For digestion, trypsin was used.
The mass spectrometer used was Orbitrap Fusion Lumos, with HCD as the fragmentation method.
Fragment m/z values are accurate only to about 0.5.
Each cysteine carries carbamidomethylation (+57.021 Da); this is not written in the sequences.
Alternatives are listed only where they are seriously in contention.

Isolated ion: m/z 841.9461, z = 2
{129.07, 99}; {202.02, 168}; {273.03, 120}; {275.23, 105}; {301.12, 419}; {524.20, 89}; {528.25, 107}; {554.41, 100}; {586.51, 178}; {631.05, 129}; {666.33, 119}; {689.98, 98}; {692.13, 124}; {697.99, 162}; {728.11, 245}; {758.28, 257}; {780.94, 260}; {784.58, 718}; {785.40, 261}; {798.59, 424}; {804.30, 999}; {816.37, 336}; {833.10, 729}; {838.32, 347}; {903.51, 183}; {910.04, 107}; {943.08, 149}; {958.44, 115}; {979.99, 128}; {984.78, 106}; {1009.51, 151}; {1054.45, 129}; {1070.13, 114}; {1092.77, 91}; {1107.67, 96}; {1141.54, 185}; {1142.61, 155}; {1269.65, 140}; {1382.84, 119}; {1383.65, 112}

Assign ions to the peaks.
precursor-18^2+	833.10
y14^2+	784.58
b3	301.12
y10	1141.54
b2	202.02
y10 isotope	1142.61
y11	1269.65
y9	1054.45
y12^2+	692.13
a3	273.03
y12	1382.84
y12 isotope	1383.65
y9^2+	528.25
y2	275.23
y1-18	129.07
b5-18	524.20

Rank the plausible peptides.
NSVLQSGLSHQEKQK (very strong)

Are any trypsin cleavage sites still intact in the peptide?
Cleavage did not occur after K13; the total is 1.